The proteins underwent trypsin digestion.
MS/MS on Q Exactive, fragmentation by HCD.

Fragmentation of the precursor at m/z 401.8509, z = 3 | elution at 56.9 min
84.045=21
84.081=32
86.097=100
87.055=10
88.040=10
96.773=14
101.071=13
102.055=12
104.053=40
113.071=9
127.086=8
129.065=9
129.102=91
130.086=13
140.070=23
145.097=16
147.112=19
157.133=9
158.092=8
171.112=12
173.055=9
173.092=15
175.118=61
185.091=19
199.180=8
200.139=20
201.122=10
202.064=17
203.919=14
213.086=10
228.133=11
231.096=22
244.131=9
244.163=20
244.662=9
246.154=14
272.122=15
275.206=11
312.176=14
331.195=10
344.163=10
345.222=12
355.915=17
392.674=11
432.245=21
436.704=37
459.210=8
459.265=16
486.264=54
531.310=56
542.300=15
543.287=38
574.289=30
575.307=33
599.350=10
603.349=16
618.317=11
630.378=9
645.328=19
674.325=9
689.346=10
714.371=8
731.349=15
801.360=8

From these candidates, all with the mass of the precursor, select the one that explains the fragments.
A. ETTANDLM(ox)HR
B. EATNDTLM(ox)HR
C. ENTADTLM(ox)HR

Candidate A.

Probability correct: 0.99
Peak identities:
imm. E-H2O	84.045
imm. L/I	86.097
imm. N	87.055
imm. D	88.040
a1	102.055
imm. M	104.053
y1-NH3	158.092
y1	175.118
b2-H2O	213.086
b2	231.096
y2	312.176
y5²⁺	344.163
y6-NH3²⁺	392.674
y7²⁺	436.704
y3	459.210
y6	801.360
Further peaks fit a co-eluting peptide: DGVVTSPK [z=2] - y1 147.112, b2 173.055, y2 244.163, b3 272.122, y3 331.195, y4 432.245, y5 531.310, y6 630.378